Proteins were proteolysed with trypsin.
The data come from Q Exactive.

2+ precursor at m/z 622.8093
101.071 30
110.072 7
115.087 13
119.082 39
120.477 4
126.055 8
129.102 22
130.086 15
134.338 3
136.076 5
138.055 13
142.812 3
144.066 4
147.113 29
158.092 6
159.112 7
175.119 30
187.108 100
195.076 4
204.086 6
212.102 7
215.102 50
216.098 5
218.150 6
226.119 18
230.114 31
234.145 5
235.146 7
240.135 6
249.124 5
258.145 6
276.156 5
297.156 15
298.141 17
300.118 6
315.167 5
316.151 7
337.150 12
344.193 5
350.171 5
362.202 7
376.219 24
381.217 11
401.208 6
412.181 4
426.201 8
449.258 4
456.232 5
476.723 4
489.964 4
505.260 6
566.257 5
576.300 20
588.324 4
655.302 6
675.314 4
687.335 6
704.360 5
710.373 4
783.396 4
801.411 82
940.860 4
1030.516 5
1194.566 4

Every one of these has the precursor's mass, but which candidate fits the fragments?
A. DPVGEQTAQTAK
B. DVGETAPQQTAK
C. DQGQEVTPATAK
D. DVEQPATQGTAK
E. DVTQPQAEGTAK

E, which is DVTQPQAEGTAK.

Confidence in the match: confident, 99%
Ions assigned: 101.071 -> immonium Q, 129.102 -> y1-18, 130.086 -> y1-17, 147.113 -> y1, 187.108 -> a2, 212.102 -> internal TQ-18, 215.102 -> b2, 218.150 -> y2, 226.119 -> internal QP, 230.114 -> internal TQ, 297.156 -> internal PQA, 298.141 -> b3-18, 316.151 -> b3, 376.219 -> y4, 401.208 -> y8^2+, 426.201 -> b4-18, 456.232 -> y9-18^2+, 505.260 -> y5, 576.300 -> y6, 687.335 -> y7-17, 704.360 -> y7, 783.396 -> y8-18, 801.411 -> y8, 1030.516 -> y10